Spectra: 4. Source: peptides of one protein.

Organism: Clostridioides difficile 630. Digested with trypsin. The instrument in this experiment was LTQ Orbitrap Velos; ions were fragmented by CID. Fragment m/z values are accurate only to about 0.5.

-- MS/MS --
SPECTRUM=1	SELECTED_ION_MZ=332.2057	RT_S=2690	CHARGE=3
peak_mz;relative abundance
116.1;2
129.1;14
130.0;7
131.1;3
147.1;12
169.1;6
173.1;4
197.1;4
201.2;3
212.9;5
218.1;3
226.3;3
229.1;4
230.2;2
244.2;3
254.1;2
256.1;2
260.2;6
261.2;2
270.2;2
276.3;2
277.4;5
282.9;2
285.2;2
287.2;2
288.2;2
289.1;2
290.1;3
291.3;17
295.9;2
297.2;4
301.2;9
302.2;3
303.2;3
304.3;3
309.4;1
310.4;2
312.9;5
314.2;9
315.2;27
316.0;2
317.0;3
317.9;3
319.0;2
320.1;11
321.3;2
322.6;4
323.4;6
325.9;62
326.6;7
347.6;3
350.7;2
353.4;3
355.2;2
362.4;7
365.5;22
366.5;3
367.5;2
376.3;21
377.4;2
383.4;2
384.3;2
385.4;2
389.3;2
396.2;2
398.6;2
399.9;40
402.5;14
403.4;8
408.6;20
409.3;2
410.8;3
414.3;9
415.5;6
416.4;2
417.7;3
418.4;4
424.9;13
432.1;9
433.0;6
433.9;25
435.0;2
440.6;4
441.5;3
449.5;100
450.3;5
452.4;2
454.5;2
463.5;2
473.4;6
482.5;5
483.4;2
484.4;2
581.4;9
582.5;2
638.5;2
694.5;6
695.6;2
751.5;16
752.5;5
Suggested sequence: PVRVEIGPK
How sure: firm, 99%
Peaks accounted for: 449.5: y8^2, 325.9: precursor-H2O^3, 399.9: y7^2, 376.3: b7^2, 291.3: b5^2, 751.5: b7, 129.1: y1-H2O, 424.9: b8^2, 147.1: y1, 301.2: y3, 581.4: b5, 414.3: y4, 694.5: b6, 752.5: b7 13C, 197.1: b2, 244.2: y2, 582.5: b5 13C, 695.6: b6 13C

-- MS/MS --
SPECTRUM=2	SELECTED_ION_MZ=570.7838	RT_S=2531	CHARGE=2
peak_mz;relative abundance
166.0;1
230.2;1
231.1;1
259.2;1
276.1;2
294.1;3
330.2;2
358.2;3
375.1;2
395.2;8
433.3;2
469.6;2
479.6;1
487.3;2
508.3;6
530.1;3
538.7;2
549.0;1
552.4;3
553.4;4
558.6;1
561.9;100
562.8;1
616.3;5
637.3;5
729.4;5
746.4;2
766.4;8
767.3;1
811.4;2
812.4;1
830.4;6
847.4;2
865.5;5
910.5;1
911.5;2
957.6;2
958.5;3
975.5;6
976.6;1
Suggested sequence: QFVEEITKM[Oxidation]
How sure: firm, 99%
Peaks accounted for: 561.9: precursor-H2O^2, 766.4: y6, 395.2: y3, 830.4: b7-NH3, 975.5: b8, 508.3: y4, 637.3: y5, 865.5: y7, 729.4: b6-NH3, 616.3: b5-NH3, 294.1: y2, 358.2: b3-NH3, 958.5: b8-NH3, 375.1: b3, 487.3: b4-NH3, 746.4: b6, 767.3: y6 13C, 976.6: b8 13C

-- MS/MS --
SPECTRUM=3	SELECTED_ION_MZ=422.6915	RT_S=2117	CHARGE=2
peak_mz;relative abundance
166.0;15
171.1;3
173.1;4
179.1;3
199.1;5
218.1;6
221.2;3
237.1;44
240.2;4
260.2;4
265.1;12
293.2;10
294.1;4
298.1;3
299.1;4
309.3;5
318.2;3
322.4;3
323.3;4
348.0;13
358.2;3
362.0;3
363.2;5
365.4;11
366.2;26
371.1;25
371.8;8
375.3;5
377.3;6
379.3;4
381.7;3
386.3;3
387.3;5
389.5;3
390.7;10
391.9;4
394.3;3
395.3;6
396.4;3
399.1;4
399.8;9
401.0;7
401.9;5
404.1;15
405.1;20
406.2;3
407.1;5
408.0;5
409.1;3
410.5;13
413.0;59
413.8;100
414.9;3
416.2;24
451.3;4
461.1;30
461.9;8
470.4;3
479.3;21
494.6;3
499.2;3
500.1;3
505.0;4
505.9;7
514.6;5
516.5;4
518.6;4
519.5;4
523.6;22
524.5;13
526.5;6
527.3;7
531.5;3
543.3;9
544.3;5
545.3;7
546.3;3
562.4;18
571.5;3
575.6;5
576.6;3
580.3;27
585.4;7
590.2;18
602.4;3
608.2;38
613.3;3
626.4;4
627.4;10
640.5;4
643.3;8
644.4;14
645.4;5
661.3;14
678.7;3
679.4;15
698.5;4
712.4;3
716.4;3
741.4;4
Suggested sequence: TYTIEAM[Oxidation]
How sure: good, 95%
Peaks accounted for: 413.8: precursor-H2O^2, 237.1: y2, 608.2: b5, 580.3: y5, 366.2: y3 or b3, 479.3: y4 or b4, 590.2: b5-H2O, 679.4: b6, 166.0: y1, 661.3: b6-H2O, 348.0: y3-H2O or b3-H2O, 265.1: b2

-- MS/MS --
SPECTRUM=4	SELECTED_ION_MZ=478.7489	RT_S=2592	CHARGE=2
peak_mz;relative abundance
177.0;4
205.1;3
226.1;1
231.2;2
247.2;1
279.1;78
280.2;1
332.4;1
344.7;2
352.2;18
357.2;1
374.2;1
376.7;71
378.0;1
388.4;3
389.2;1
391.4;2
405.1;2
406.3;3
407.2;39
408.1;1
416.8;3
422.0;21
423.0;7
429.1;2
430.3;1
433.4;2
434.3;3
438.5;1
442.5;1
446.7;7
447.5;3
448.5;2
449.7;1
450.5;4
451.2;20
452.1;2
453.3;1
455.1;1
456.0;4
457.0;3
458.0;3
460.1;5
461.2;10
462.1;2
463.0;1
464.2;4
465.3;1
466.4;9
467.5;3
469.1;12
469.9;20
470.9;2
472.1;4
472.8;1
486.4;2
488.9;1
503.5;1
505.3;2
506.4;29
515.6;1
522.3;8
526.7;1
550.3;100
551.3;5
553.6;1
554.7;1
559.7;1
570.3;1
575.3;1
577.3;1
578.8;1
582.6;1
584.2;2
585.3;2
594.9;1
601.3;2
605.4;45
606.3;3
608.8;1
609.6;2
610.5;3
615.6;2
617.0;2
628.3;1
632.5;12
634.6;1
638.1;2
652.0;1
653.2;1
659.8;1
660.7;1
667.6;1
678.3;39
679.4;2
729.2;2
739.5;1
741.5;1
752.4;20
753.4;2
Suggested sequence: GFM[Oxidation]VVKPY
How sure: firm, 99%
Peaks accounted for: 550.3: b5, 279.1: y2, 376.7: y6^2, 605.4: y5, 678.3: b6, 407.2: y3, 506.4: y4, 451.2: b4, 469.9: precursor-H2O^2, 752.4: y6, 352.2: b3, 522.3: a5, 551.3: b5 13C, 177.0: a2, 606.3: y5 13C, 205.1: b2, 452.1: b4 13C, 753.4: y6 13C, 679.4: b6 13C, 408.1: y3 13C

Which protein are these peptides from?
Proline--tRNA ligase 2 (proS2, Q18CD7).

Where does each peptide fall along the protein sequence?
QFVEEITKM (7-15), GFMVVKPY (40-47), TYTIEAM (216-222), PVRVEIGPK (348-356).

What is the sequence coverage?
Together they cover 33 out of 481 residues (7%).